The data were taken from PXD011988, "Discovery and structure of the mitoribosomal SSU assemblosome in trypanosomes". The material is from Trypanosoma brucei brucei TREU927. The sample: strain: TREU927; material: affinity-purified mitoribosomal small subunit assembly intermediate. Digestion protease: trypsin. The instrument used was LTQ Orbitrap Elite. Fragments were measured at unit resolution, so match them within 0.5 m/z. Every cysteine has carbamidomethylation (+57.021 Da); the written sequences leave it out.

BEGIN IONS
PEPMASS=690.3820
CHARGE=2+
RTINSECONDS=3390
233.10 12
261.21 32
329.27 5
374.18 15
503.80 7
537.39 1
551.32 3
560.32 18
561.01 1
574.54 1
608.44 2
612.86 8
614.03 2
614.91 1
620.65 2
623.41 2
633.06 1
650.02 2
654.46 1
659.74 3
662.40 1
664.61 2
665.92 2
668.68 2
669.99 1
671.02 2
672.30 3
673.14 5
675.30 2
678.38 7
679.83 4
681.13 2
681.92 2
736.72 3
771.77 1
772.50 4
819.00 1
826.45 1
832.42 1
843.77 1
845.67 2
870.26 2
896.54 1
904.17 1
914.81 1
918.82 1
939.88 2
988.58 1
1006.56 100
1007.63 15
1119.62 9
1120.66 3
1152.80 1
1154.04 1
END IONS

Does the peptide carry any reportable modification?
Negative.

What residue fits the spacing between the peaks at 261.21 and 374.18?
A gap of 112.97 fits leucine or isoleucine (L/I), residue mass 113.08.

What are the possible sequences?
IFIPSTIAAFGDK
Certainty: 99%

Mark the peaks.
233.10 -> a2; 261.21 -> b2; 374.18 -> b3; 503.80 -> y10(2+); 551.32 -> y11-H2O(2+); 560.32 -> y11(2+); 608.44 -> y6; 772.50 -> b7; 1006.56 -> y10; 1007.63 -> y10 isotope; 1119.62 -> y11; 1120.66 -> y11 isotope

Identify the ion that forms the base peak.
The peak at m/z 1006.56 belongs to y10, i.e. the last 10 residues (PSTIAAFGDK), charge 1+.

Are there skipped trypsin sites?
No missed cleavages.